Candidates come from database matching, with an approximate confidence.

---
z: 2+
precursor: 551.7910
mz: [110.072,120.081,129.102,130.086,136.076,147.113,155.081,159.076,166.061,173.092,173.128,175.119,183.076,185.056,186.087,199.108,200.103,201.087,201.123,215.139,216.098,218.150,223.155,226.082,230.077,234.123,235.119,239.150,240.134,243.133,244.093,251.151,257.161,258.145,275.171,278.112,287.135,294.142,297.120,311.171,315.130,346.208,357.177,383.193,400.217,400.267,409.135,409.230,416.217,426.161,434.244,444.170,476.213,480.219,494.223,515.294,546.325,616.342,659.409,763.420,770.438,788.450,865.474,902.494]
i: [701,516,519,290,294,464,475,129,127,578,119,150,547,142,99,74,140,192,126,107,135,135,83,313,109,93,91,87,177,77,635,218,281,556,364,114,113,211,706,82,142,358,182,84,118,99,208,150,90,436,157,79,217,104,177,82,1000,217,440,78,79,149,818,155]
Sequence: EANEILSAQK (secure)
Formula: C46H79N13O18; Error: +0.8 ppm; Neutral mass: 1101.567 Da
Identified fragments: [(129.102, "y1-H2O"), (130.086, "y1-NH3"), (147.113, "y1"), (159.076, "internal SA"), (173.092, "a2"), (173.128, "internal LS-CO"), (183.076, "b2-H2O"), (186.087, "internal AN"), (200.103, "internal AQ"), (201.087, "b2"), (201.123, "internal LS"), (215.139, "internal EI-CO"), (216.098, "internal NE-CO"), (226.082, "internal NE-H2O"), (243.133, "internal EI"), (244.093, "internal NE"), (257.161, "y2-H2O"), (258.145, "y2-NH3"), (275.171, "y2"), (287.135, "a3"), (297.120, "b3-H2O"), (315.130, "b3"), (346.208, "y3"), (357.177, "internal NEI"), (400.217, "internal LSAQ"), (416.217, "y4-NH3"), (426.161, "b4-H2O"), (444.170, "b4"), (546.325, "y5"), (659.409, "y6"), (770.438, "y7-H2O"), (788.450, "y7"), (902.494, "y8")]

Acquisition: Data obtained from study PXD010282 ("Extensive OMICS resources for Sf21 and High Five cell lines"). The study's record names Spodoptera frugiperda and Trichoplusia ni. Recorded for this sample: strain: Sf21; material: cells; extract: tryptic peptides, high pH reversed-phase prefractionated; method: MaxQuant Andromeda peak list, HCD FTMS. Peptides were generated by digestion with trypsin. Where isotope peaks gave a fragment's charge, it was converted to its singly charged m/z.